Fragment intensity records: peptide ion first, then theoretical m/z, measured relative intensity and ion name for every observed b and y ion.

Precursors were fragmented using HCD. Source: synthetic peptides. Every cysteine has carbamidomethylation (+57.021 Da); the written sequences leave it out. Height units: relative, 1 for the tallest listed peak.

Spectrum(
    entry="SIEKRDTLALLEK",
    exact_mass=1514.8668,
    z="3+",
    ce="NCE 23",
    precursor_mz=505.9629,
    ms2={147.113: (0.130, "y1+"), 201.123: (0.150, "b2+"), 276.155: (0.030, "y2+"), 330.166: (0.020, "b3+"), 365.198: (0.130, "b6++"), 389.239: (0.030, "y3+"), 415.722: (0.030, "b7++"), 458.261: (0.030, "b4+"), 472.264: (0.040, "b8++"), 502.324: (0.030, "y4+"), 507.783: (0.040, "b9++"), 529.814: (0.030, "y9++"), 564.325: (0.120, "b10++"), 573.361: (0.080, "y5+"), 593.861: (0.200, "y10++"), 620.867: (0.120, "b11++"), 658.383: (1.000, "y11++"), 685.388: (0.190, "b12++"), 714.925: (0.020, "y12++"), 787.492: (0.050, "y7+")}
)

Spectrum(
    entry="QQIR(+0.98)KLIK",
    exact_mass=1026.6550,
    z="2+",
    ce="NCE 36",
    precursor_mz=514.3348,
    ms2={147.113: (1.000, "y1+"), 257.124: (0.160, "b2+"), 260.197: (0.430, "y2+"), 370.208: (0.060, "b3+"), 373.281: (0.330, "y3+"), 386.276: (0.020, "y6++"), 501.376: (0.680, "y4+"), 655.389: (0.010, "b5+"), 658.461: (0.100, "y5+"), 771.545: (0.120, "y6+")}
)

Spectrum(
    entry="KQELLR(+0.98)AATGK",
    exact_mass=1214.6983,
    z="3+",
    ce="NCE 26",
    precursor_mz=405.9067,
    ms2={147.113: (0.080, "y1+"), 188.613: (0.020, "y4++"), 204.134: (0.190, "y2+"), 224.132: (0.060, "y5++"), 257.161: (0.050, "b2+"), 302.674: (0.010, "y6++"), 305.182: (0.380, "y3+"), 359.216: (0.020, "y7++"), 376.219: (0.390, "y4+"), 386.203: (0.170, "b3+"), 447.256: (1.000, "y5+"), 499.287: (0.740, "b4+"), 506.793: (0.030, "b9++"), 535.304: (0.030, "b10++"), 544.309: (0.040, "y10++"), 604.341: (0.060, "y6+"), 612.372: (0.430, "b5+")}
)

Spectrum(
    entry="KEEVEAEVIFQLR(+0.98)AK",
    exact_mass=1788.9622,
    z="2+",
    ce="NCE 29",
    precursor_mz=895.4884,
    ms2={218.150: (1.000, "y2+"), 375.235: (0.230, "y3+"), 387.187: (0.320, "b3+"), 486.256: (0.500, "b4+"), 615.298: (0.570, "b5+"), 763.446: (0.660, "y6+"), 815.378: (0.520, "b7+"), 876.530: (0.580, "y7+"), 914.447: (0.780, "b8+"), 975.599: (0.240, "y8+"), 1027.531: (0.900, "b9+"), 1104.641: (0.220, "y9+"), 1174.599: (0.610, "b10+"), 1175.678: (0.580, "y10+"), 1304.721: (0.630, "y11+"), 1403.789: (0.290, "y12+"), 1415.742: (0.220, "b12+")}
)

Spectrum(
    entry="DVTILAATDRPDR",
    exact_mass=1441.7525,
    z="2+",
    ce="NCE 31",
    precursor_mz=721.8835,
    ms2={175.119: (0.670, "y1+"), 215.103: (0.160, "b2+"), 316.150: (0.520, "b3+"), 380.191: (0.030, "y6++"), 387.199: (0.270, "y3+"), 415.709: (0.030, "y7++"), 429.234: (0.310, "b4+"), 451.228: (0.090, "y8++"), 507.770: (0.130, "y9++"), 542.318: (0.180, "b5+"), 543.300: (0.590, "y4+"), 564.312: (0.140, "y10++"), 613.356: (0.100, "b6+"), 614.836: (0.300, "y11++"), 658.327: (0.030, "y5+"), 664.370: (1.000, "y12++"), 684.393: (0.080, "b7+"), 759.374: (0.050, "y6+"), 785.440: (0.040, "b8+"), 830.411: (0.100, "y7+"), 900.467: (0.030, "b9+"), 901.449: (0.190, "y8+"), 1014.533: (0.120, "y9+"), 1056.568: (0.140, "b10+"), 1127.617: (0.010, "y10+"), 1153.621: (0.030, "b11+"), 1228.664: (0.010, "y11+"), 1268.648: (0.460, "b12+")}
)

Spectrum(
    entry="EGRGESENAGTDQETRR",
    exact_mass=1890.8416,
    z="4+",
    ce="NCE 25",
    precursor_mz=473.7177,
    ms2={345.188: (0.120, "y5++"), 373.159: (0.050, "b7++"), 383.187: (0.030, "y10+++"), 402.702: (0.110, "y6++"), 430.181: (0.100, "b8++"), 453.225: (0.180, "y7++"), 465.699: (0.070, "b9++"), 481.736: (1.000, "y8++"), 517.255: (0.530, "y9++"), 529.237: (0.050, "b5+"), 574.276: (0.660, "y10++"), 588.274: (0.010, "y16+++"), 616.269: (0.060, "b6+"), 638.797: (0.020, "y11++"), 745.311: (0.130, "b7+"), 859.354: (0.050, "b8+")}
)